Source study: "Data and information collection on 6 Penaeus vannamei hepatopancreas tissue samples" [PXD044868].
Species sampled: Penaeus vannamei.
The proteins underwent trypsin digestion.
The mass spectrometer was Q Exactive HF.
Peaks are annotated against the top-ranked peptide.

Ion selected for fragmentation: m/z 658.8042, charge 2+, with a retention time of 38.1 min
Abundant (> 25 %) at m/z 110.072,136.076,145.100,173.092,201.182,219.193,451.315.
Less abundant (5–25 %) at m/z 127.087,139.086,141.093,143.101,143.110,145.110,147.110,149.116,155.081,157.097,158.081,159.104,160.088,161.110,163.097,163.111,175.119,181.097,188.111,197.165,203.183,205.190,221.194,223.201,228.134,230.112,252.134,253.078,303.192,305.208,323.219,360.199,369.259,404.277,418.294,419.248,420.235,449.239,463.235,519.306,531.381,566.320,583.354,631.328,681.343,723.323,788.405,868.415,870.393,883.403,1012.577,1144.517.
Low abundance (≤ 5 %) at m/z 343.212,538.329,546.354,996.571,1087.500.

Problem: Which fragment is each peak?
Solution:
155.081 y_2-H2O
173.092 y_2
230.112 y_3
305.208 intact tag
419.248 b_1
538.329 a_2
566.320 b_2
681.343 b_3
883.403 b_5
1087.500 b_7
1144.517 b_8

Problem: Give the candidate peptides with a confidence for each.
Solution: [+304.2054]-NFDSDFGGPG [secure]

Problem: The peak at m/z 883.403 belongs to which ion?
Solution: Peak m/z 883.403 -> b_5: the first 5 residues (NFDSD), charge 1+.